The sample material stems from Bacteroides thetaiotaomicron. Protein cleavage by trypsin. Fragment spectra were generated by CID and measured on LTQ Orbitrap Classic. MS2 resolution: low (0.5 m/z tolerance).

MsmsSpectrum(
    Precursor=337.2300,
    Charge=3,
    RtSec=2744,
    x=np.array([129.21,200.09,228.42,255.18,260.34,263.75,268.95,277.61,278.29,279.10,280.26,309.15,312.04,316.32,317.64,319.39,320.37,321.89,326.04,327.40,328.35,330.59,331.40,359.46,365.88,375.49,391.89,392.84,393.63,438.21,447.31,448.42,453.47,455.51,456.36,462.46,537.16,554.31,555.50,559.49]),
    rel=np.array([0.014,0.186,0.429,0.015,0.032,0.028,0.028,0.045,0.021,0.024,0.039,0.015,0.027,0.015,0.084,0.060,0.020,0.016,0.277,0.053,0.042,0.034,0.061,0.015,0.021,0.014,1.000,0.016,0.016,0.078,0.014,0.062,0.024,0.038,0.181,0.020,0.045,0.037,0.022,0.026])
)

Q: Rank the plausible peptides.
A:
* NLVKVPVLK (prob. 0.99)

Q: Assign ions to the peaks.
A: 260.34 y2, 456.36 y4, 391.89 y7++, 448.42 y8++, 327.40 b3, 455.51 b4, 326.04 b6++, 317.64 b6-H2O++, 200.09 a2, 228.42 b4++ or b2

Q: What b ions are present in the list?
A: b3, b4 and b6.

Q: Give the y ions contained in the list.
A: y2, y4, y7 and y8.

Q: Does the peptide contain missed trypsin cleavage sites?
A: 1 in total, after K4.

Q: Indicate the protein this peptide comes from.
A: Small ribosomal subunit protein uS5 (rpsE, Q8A493), residues 75 to 83.